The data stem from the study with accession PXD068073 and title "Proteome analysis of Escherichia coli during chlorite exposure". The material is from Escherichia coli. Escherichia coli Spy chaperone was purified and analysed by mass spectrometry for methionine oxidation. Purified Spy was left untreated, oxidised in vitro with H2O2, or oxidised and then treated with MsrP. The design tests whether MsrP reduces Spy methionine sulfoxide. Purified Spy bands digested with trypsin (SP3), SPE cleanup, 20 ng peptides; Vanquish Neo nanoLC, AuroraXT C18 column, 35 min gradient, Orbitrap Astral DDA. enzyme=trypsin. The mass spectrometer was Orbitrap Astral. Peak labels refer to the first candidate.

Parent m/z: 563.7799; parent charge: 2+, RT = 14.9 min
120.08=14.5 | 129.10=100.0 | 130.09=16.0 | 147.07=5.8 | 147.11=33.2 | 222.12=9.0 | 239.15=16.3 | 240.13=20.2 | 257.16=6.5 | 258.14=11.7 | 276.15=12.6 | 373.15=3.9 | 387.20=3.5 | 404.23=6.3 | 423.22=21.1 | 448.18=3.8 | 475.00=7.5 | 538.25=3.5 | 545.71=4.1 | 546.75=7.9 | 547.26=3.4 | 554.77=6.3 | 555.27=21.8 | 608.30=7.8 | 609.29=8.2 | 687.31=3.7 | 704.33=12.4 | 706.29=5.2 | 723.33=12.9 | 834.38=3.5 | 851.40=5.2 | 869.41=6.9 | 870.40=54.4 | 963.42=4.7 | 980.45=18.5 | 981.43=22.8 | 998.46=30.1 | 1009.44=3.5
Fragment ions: 147.11: y1 +K; 276.15: y2 +E; 423.22: y3 +F; 538.25: y4 +N(deam); 609.29: y5 +A; 723.33: y6 +N; 870.40: y7 +F; 998.46: y8 +Q; 257.16: b2 +KQ; 404.23: b3 +F; 704.33: b6 +NAN(deam); 851.40: b7 +F; 980.45: b8 +E; 129.10: y1-H2O; 130.09: y1-NH3; 258.14: y2-H2O; 981.43: y8-NH3; 239.15: b2-H2O; 240.13: b2-NH3; 387.20: b3-NH3; 687.31: b6-NH3; 834.38: b7-NH3; 963.42: b8-NH3; 554.77: parent-H2O++; 555.27: parent-NH3++; 448.18: int. FNAN(deam); 120.08: imm. F
Plausible peptides:
  KQFNAN(deam)FEK, good
Error: -0.2 ppm | Share of listed intensity explained: 88% | Protein's organism: Escherichia coli | Neutral mass: 1125.545 Da